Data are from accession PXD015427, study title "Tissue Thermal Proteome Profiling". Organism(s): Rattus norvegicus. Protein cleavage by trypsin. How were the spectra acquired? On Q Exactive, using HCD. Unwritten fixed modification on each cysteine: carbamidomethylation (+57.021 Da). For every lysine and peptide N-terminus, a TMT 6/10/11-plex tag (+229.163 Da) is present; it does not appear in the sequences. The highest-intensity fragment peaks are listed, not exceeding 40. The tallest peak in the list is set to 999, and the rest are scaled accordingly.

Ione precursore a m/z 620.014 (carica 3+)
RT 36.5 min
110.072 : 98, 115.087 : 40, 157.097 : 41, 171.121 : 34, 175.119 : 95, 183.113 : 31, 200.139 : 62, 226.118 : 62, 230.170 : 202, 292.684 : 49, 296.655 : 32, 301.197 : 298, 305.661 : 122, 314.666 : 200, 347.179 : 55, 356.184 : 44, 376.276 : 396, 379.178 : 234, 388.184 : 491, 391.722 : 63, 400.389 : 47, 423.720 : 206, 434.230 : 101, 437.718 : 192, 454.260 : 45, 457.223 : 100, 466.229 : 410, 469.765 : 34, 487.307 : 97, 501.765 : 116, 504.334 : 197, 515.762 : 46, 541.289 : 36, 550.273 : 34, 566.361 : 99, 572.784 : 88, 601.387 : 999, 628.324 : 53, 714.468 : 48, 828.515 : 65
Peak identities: 376.276 is y1; 504.334 is y2; 601.387 is y3; 301.197 is y3(2+); 714.468 is y4; 828.515 is y5; 454.260 is b2; 541.289 is b3; 628.324 is b4; 314.666 is b4(2+); 388.184 is b5(2+); 437.718 is b6(2+); 466.229 is b7(2+); 515.762 is b8(2+); 572.784 is b9(2+); 487.307 is y2-NH3; 292.684 is y3-NH3(2+); 305.661 is b4-H2O(2+); 379.178 is b5-H2O(2+); 457.223 is b7-H2O(2+); 157.097 is int(VG); 226.118 is int(PQ); 110.072 is Imm-H; 230.170 is tag ion
ID: AH(ox)SSM(ox)VGVNLPQK (confidence 0.75); none of these (confidence 0.25)
Measured neutral mass: 1857.020 Da